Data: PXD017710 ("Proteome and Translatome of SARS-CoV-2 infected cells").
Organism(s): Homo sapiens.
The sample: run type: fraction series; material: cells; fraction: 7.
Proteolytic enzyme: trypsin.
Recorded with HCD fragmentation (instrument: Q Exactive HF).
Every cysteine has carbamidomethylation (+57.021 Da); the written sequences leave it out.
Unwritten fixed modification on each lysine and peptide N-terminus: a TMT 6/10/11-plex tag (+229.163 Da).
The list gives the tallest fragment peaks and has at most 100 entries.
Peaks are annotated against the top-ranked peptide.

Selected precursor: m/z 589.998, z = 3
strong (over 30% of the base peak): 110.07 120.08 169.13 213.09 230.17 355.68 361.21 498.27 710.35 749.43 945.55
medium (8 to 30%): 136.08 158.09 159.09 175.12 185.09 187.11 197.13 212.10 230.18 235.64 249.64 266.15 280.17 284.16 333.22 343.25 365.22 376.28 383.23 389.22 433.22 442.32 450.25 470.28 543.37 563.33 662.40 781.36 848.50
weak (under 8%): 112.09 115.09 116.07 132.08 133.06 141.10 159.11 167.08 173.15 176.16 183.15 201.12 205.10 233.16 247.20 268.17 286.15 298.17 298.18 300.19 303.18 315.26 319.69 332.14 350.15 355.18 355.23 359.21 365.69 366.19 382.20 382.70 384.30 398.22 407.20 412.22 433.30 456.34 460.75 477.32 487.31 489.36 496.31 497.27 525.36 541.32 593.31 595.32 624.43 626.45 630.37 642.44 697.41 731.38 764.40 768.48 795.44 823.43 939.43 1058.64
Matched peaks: [(110.07, "imm H"), (112.09, "imm R-NH3"), (120.08, "imm F"), (158.09, "y1-NH3"), (159.11, "int(VS-CO)"), (169.13, "int(PV-CO)"), (175.12, "y1"), (185.09, "int(PD-CO)"), (187.11, "int(VS)"), (197.13, "int(PV)"), (205.10, "int(FG)"), (213.09, "int(PD)"), (230.17, "whole tag"), (249.64, "b2++"), (266.15, "int(PVS-H2O)"), (284.16, "int(PVS)"), (286.15, "y3-NH3"), (298.17, "b3++"), (300.19, "int(SVI)"), (303.18, "y3"), (333.22, "a1"), (350.15, "int(HPD)"), (355.68, "b4++"), (361.21, "b1"), (383.23, "int(PVSV)"), (389.22, "int(IFGA)"), (412.22, "b5++"), (433.22, "y4-NH3"), (450.25, "y4"), (460.75, "b6++"), (470.28, "a2"), (496.31, "int(PVSVI)"), (498.27, "b2"), (563.33, "y5"), (595.32, "b3"), (662.40, "y6"), (710.35, "b4"), (749.43, "y7"), (795.44, "a5"), (823.43, "b5"), (848.50, "y8"), (945.55, "y9"), (1058.64, "y10")]
Matches:
#1 MHPDIPVSVIFGAR - 0.99
Formula: C78[13C]4H131N20[15N]O20S | Calculated monoisotopic mass: 1766.9705 Da | Share of listed intensity explained: 73% | Backbone bonds with an ion: 12 of 13 | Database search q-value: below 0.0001 | Organism: Homo sapiens